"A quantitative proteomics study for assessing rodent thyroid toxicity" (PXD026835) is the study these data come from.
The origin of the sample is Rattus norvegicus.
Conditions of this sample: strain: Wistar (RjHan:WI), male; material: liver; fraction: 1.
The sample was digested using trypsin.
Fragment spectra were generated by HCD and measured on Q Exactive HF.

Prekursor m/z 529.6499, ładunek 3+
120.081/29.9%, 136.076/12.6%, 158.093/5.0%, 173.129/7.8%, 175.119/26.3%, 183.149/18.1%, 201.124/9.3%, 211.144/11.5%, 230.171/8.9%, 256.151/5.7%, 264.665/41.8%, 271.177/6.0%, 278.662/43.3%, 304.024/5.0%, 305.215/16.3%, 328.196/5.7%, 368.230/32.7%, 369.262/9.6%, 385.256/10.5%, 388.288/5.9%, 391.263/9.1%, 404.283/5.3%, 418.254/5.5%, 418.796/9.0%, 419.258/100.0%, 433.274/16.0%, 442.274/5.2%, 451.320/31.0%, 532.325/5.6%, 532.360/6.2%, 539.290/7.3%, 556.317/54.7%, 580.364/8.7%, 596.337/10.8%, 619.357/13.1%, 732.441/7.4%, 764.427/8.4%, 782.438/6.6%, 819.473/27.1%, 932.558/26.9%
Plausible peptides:
1) [TMTpro]-NHVLSLSFPIR	firm
Formula: C67[13C]7H120N18[15N]2O18
Precursor mass error: +0.9 ppm
Bonds covered: 9 of 10
Source protein: Glutamate dehydrogenase 1, mitochondrial (Glud1, P10860)
Protein positions: 113-123
Organism: Rattus norvegicus
Neutral mass: 1585.928 Da
Cleavage: one end was not made by the enzyme
Order not fixed by the main ion series: P9-I10
Explained peaks: 120.081 = immonium F | 158.093 = y(1)-17 | 173.129 = int. LS-28 | 175.119 = y(1) | 183.149 = int. PI-28 | 201.124 = int. LS | 211.144 = int. PI | 271.177 = y(2)-17 | 278.662 = b(2)^2+ | 305.215 = cleaved tag | 328.196 = b(3)^2+ | 368.230 = y(3)-17 | 385.256 = y(3) | 391.263 = a(1) | 419.258 = b(1) | 532.325 = y(4) | 539.290 = b(2)-17 | 556.317 = b(2) | 619.357 = y(5) | 732.441 = y(6) | 819.473 = y(7) | 932.558 = y(8)